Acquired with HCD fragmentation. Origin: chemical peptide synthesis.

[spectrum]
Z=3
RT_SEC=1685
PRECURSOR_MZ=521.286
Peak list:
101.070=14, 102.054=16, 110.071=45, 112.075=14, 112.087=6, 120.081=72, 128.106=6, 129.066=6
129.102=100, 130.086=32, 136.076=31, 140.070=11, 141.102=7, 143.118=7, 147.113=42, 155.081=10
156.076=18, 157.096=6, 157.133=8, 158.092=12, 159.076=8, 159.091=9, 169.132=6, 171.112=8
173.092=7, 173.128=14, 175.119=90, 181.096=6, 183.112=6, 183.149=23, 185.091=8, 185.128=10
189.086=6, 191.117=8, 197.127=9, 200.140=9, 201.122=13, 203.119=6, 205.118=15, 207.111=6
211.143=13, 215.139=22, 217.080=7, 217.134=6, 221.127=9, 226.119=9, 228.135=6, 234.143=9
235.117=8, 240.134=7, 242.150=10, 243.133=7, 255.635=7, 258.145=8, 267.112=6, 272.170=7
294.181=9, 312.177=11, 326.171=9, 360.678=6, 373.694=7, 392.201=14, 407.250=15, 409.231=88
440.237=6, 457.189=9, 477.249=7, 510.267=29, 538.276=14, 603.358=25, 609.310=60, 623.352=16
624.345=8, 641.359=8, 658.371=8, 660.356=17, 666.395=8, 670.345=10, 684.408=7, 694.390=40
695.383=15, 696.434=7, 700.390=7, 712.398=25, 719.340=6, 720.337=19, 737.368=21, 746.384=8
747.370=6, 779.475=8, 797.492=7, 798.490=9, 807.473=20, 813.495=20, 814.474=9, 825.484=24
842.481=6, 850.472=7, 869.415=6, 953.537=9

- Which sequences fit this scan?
  ELERLALQAEPHR (prob. 99%)

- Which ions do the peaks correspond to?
  imm Q	101.070
a1	102.054
imm H	110.071
imm R-NH3	112.087
internal LA-CO	157.133
y1-NH3	158.092
y1	175.119
internal LA	185.128
y3^2	205.118
a2	215.139
internal PH	235.117
internal LQ	242.150
b2	243.133
b4-H2O^2	255.635
y2	312.177
y6-NH3^2	360.678
y3-NH3	392.201
y3	409.231
b4-H2O	510.267
y4	538.276
y5	609.310
b5-H2O	623.352
b5-NH3	624.345
b5	641.359
y11^2	660.356
a6	684.408
b6-H2O	694.390
b6	712.398
y6-NH3	720.337
y6	737.368
a7	797.492
b7-H2O	807.473
b7	825.484
b8	953.537

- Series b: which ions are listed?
  b2, b5, b6, b7 and b8.

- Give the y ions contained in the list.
  y1, y2, y3, y4, y5, y6 and y11.

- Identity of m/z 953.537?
  The identity of the m/z 953.537 peak is b8: the first 8 residues (ELERLALQ), charge 1+.